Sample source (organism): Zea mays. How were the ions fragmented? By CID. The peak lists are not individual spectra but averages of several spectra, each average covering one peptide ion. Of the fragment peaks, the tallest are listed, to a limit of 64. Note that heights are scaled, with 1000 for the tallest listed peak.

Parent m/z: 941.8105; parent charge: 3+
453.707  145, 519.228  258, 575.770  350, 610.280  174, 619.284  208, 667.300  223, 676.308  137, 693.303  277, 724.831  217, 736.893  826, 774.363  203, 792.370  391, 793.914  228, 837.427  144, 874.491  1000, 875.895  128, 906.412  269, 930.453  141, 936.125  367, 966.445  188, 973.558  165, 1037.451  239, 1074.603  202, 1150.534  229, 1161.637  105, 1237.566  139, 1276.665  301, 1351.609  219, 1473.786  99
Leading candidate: HC(+57.02)PNALVNMISNPVN(+0.98)STVPIAAEVFK
How sure: 0.99
Alternatives: -
Modifications: carbamidomethylation on C2 and deamidation on N15
Molecular formula: C124H199N33O38S2
Explained intensity: 95%
Explained peaks: 453.707 b8++ | 519.228 b9++ | 575.770 b10++ | 610.280 b11-H2O++ | 619.284 b11++ | 667.300 b12-H2O++ | 676.308 b12++ | 693.303 b6 | 724.831 b13++ | 736.893 y14++ | 774.363 b14++ | 792.370 b7 | 793.914 y15++ | 837.427 y16++ | 874.491 y8 | 906.412 b8 | 936.125 precursor-NH3+++ | 966.445 b18-H2O++ | 973.558 y9 | 1037.451 b9 | 1074.603 y10 | 1150.534 b10 | 1161.637 y11 | 1237.566 b11 | 1276.665 y12 | 1351.609 b12